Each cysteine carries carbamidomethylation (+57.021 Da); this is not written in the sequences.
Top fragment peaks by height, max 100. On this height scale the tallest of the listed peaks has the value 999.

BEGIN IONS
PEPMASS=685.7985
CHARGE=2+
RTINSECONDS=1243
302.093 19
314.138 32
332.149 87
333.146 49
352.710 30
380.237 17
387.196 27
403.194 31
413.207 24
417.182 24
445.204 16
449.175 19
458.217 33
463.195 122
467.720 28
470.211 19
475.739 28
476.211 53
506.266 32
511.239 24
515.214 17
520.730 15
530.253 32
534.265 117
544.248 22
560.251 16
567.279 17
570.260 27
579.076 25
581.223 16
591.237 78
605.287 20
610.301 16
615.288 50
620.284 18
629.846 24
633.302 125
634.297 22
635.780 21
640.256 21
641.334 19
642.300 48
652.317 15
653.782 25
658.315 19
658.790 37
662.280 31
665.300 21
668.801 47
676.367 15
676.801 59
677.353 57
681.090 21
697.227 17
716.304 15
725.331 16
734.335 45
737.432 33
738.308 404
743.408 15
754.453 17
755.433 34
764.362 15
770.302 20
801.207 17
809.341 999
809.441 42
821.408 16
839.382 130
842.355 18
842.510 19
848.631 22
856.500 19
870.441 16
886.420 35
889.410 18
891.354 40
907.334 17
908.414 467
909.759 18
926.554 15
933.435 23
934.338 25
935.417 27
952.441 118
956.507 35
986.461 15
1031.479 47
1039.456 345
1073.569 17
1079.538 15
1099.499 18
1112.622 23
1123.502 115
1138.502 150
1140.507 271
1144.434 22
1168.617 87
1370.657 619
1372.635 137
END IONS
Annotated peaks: 476.211 y(4) | 591.237 y(5) +D | 738.308 y(6) +F | 809.341 y(7) +A | 908.414 y(8) +V | 1039.456 y(9) +M | 1140.507 y(10) +T | 332.149 b(3) +TET | 633.302 b(6) +MVA | 314.138 b(3)-H2O | 544.248 b(5)-H2O | 615.288 b(6)-H2O | 676.801 prec-H2O++
Suggested sequence: TETMVAFDGDER (prob. 0.99)
Mods: none | Formula: C56H87N15O23S | Error: +0.3 ppm | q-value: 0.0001

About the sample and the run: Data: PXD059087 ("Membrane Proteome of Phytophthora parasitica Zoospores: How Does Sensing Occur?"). Sample: Phytophthora nicotianae. The sample: material: zoospore flagella membrane fraction; time: zoospore stage; medium: V8 liquid medium, then 2% water agar for 7 days, zoospores released in water; extract: membrane-enriched (Mem-PER), SDS-PAGE gel band in-gel tryptic digest. The protein sample was treated with trypsin for digestion. The instrument used was timsTOF Pro.